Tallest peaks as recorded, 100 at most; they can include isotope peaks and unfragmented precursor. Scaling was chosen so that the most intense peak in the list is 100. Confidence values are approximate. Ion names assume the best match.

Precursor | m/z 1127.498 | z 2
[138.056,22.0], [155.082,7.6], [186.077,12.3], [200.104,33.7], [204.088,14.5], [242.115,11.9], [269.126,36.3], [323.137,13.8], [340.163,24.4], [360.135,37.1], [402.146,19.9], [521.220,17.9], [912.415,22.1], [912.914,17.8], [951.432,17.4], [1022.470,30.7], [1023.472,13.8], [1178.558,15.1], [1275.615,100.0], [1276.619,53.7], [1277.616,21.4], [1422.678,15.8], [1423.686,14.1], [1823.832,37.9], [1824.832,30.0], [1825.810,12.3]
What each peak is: y_9 951.432 | y_10 +A 1022.470 | y_12 +GV 1178.558 | y_13 +P 1275.615 | y_14 +F 1422.678 | y_18 1823.832 | y_18(2+) 912.415 | b_2 +AQ 200.104 | b_3 +C[Carbamidomethyl] 360.135 | int. PG 155.082 | int. PGS 242.115 | int. PGSC[Carbamidomethyl] 402.146 | y_18(2+) isotope 912.914 | y_10 isotope 1023.472 | y_13 isotope 1276.619 | y_13 2nd isotope 1277.616 | y_14 isotope 1423.686 | y_18 isotope 1824.832
Call: AQC[Carbamidomethyl]APGSC[Carbamidomethyl]FPGVAC[Carbamidomethyl]TQTASGAR (very likely)
Backbone bonds with an ion: 8 of 21
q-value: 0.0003
Protein: Cartilage oligomeric matrix protein (COMP, F6U3D3)
Protein's organism: Equus caballus
Neutral mass: 2252.981 Da
Peptide ends: one end was not made by the enzyme

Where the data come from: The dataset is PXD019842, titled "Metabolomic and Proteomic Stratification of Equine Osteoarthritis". Organism(s): Equus caballus. The sample: material: synovial fluid; extract: ProteoMiner depleted. The digesting enzyme was trypsin. Instrument of acquisition: Q Exactive.